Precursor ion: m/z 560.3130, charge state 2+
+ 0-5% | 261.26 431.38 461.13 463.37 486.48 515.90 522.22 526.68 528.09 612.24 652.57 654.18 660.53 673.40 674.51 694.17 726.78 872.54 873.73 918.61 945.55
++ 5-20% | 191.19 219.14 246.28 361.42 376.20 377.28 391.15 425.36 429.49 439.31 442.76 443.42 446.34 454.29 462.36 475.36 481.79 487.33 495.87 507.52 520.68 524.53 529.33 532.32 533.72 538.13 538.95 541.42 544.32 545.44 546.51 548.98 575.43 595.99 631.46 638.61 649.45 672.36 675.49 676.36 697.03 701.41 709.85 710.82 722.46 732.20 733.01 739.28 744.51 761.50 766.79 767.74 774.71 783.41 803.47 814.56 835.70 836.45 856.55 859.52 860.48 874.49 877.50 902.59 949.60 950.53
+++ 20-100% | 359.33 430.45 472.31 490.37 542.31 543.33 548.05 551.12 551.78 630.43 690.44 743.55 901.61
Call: SMSAISIAIAR [0.99]
Modifications: none | Calculated monoisotopic mass: 1118.6118 Da | Precursor error: -0.3 ppm | Explained intensity: 49% | Bonds covered: 9 of 10 | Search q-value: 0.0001 | Order taken from the database: S1-M2
Interpreted peaks: 246.28 = y2, 359.33 = y3, 430.45 = y4, 543.33 = y5, 630.43 = y6, 743.55 = y7, 814.56 = y8, 901.61 = y9, 219.14 = b2, 377.28 = b4, 490.37 = b5, 690.44 = b7, 761.50 = b8, 874.49 = b9, 945.55 = b10, 472.31 = b5-H2O, 672.36 = b7-H2O, 856.55 = b9-H2O, 191.19 = a2, 462.36 = a5, 551.12 = precursor-H2O++, 431.38 = y4 iso1, 544.32 = y5 iso1, 631.46 = y6 iso1, 673.40 = b7-H2O iso1, 744.51 = y7 iso1, 902.59 = y9 iso1

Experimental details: Organisms in this study: Bathymodiolus thermophilus and Bathymodiolus azoricus. The sample: material: gill tissue. Peptides were generated by digestion with trypsin. Expect fragment mass errors of up to 0.5 m/z.